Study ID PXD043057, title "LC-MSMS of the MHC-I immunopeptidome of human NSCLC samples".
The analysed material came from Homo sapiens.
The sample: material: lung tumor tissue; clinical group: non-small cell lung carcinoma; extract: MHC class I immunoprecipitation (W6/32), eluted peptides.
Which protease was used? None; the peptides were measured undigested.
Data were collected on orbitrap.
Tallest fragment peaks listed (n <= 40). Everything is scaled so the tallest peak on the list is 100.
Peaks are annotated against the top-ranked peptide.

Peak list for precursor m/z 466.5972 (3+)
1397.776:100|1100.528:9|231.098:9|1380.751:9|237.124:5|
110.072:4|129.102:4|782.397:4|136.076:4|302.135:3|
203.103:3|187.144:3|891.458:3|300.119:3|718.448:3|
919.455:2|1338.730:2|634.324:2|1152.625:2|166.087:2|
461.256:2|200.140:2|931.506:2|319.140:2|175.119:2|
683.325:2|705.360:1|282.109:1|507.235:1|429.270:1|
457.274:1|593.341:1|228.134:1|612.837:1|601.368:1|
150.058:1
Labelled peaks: 175.12 -> y1, 593.34 -> y5, 1152.63 -> b9, 612.84 -> y10-NH3^2, 1397.78 -> precursor, 136.08 -> immonium Y
Leading candidate: RRNKSYSFIAR (prob. 0.90)
Molecular formula: C61H100N22O16
Monoisotopic mass: 1396.7688 Da
Error: +0.7 ppm
Explained intensity: 56%
Backbone bonds with an ion: 3 of 10
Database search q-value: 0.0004
Protein's organism: Homo sapiens